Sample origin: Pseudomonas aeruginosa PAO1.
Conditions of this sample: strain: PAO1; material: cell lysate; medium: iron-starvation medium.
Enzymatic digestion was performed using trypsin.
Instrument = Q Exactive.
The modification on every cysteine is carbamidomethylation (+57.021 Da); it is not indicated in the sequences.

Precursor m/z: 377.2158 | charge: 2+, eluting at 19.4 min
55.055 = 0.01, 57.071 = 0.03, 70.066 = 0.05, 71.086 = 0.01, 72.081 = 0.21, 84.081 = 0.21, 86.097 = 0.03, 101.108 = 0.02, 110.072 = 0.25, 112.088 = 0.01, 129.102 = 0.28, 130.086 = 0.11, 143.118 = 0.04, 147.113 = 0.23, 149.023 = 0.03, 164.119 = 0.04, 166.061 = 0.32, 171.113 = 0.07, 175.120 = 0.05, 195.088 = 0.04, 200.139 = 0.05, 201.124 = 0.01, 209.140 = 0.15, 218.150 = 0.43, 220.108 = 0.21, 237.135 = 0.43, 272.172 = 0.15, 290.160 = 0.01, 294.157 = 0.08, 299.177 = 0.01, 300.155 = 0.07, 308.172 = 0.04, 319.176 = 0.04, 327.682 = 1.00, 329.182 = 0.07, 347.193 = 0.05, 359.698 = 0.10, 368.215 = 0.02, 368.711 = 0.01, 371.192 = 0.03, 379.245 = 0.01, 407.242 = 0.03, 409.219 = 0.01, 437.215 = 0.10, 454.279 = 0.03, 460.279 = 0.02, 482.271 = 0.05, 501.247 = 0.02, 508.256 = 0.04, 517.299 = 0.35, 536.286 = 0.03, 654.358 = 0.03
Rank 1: VHGIEAK (confidence 0.99)
Mods: none | Matched intensity: 78% | Protein match: Dihydrolipoyl dehydrogenase (lpdG, Q9I3D1) | Residues: 76-82 | Species: Pseudomonas aeruginosa | Order not fixed by the main ion series: none
Assigned peaks:
327.682  y6++
218.150  y2
237.135  b2
517.299  y5
129.102  y1-H2O
110.072  H immonium
147.113  y1
72.081  V immonium
84.081  K-NH3 immonium
209.140  a2
130.086  y1-NH3
437.215  HGIE internal
294.157  b3
300.155  GIE internal
171.113  GI internal
329.182  y3-H2O
347.193  y3
200.139  y2-H2O
143.118  GI-CO internal
195.088  HG internal
308.172  HGI internal
86.097  L/I immonium
407.242  b4
536.286  b5
371.192  GIEA internal
654.358  y6
101.108  K immonium
368.215  prec-H2O++
460.279  y4
201.124  y2-NH3
379.245  a4